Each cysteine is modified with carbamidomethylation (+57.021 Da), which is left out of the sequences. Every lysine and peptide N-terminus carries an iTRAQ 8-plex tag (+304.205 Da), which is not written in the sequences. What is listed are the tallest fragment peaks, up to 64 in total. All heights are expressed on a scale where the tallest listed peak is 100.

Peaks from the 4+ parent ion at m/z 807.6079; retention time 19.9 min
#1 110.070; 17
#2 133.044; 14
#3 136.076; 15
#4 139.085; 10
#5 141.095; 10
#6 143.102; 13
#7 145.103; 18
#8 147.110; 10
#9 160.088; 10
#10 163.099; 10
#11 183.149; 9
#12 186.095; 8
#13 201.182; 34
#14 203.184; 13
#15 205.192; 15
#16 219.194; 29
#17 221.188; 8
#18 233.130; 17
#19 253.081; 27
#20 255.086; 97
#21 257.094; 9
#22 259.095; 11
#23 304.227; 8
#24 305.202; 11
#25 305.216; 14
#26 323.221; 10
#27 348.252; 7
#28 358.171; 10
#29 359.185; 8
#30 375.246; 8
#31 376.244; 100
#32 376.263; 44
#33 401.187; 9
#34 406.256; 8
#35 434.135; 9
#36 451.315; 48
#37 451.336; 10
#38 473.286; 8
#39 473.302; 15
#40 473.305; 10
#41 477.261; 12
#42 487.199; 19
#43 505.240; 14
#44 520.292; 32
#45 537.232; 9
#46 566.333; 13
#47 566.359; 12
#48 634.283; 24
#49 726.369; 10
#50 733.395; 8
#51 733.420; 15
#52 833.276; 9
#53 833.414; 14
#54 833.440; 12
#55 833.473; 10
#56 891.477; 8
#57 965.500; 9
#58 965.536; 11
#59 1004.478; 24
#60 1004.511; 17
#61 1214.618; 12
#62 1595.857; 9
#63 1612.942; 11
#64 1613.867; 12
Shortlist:
  APPYFECTCGDTFDHCPAACN[+0.9840]K | 85%
  none of these | 15%
Mods: deamidation on N21
Mass error: -1.6 ppm
Intensity explained: 30%
Bonds covered: 7 of 21
Organism: Arachis hypogaea
Neutral mass: 3226.402 Da
Peak labels:
m/z 110.07: imm(H)
m/z 133.04: imm(C(cam))
m/z 136.08: imm(Y)
m/z 348.25: a1
m/z 376.24: b1
m/z 434.14: int(TCGD)
m/z 451.32: y1
m/z 473.30: b2
m/z 505.24: int(PPYF)
m/z 537.23: int(PYFE)
m/z 566.33: y2
m/z 634.28: int(PPYFE)
m/z 726.37: y3
m/z 733.42: b4
m/z 965.50: y6

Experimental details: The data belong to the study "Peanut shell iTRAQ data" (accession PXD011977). organism=Arachis hypogaea. Sample conditions: run type: fraction series; material: shell; extract: high-pH reversed-phase peptide fraction; itraq channels: mixed treatment conditions. The sample was digested using trypsin. Instrument used: TripleTOF 5600.